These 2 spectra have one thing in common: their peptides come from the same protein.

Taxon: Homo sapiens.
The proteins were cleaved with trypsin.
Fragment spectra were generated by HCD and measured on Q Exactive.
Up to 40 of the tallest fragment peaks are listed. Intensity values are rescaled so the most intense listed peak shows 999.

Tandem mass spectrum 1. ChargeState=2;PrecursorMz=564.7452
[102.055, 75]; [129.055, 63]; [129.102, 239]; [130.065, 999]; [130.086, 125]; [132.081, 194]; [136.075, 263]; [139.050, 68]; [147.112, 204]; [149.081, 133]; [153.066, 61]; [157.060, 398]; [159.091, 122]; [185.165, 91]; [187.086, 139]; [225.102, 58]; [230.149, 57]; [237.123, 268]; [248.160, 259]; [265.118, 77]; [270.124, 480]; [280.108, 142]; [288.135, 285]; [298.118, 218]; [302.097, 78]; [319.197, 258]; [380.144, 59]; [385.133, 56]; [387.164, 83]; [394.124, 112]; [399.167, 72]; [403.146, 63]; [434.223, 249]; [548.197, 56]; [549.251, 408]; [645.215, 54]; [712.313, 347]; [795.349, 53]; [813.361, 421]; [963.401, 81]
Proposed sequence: EWTYDDATK
How sure: 99%
Competing matches: n/a
Matched peaks: 147.112 y1; 248.160 y2; 319.197 y3; 434.223 y4; 549.251 y5; 712.313 y6; 813.361 y7; 129.102 y1-H2O; 130.086 y1-NH3; 230.149 y2-H2O; 795.349 y7-H2O; 298.118 b2-H2O; 399.167 b3-H2O; 102.055 a1; 288.135 a2; 237.123 int(TY-CO); 265.118 int(TY); 302.097 int(DDA); 380.144 int(TYD); 394.124 int(YDD); 403.146 int(DDAT); 136.075 Y immonium; 159.091 W immonium

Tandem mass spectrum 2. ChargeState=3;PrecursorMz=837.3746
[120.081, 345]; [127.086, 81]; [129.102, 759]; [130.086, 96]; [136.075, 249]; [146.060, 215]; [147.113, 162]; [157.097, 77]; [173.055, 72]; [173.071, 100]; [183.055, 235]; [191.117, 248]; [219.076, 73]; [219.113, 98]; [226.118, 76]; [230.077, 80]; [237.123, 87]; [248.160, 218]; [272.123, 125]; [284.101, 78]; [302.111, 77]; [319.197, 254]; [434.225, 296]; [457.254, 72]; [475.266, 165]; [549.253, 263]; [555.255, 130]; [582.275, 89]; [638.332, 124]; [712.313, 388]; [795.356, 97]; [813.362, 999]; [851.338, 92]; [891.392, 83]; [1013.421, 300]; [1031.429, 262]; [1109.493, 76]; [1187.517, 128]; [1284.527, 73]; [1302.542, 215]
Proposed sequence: AFKQYANDNGVDGVW(diox)TYDDATK
How sure: 90%
Competing matches: n/a
Matched peaks: 147.113 y1; 248.160 y2; 319.197 y3; 434.225 y4; 549.253 y5; 712.313 y6; 813.362 y7; 1031.429 y8; 1187.517 y10; 1302.542 y11; 219.113 b2; 475.266 b4; 638.332 b5; 1109.493 b10; 555.255 b10(2+); 129.102 y1-H2O; 130.086 y1-NH3; 795.356 y7-H2O; 1013.421 y8-H2O; 1284.527 y11-H2O; 457.254 b4-H2O; 891.392 b16-NH3(2+); 191.117 a2; 157.097 int(GV); 173.055 int(DG); 230.077 int(ND); 272.123 int(GVD); 120.081 F immonium; 136.075 Y immonium

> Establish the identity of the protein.
Immunoglobulin G-binding protein G (spg, P06654, Streptococcus sp.).

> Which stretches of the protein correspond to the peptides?
EWTYDDATK (268-276), AFKQYANDNGVDGVWTYDDATK (325-346).

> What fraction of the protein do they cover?
The peptides cover 31 of the 448 residues, i.e. 7%.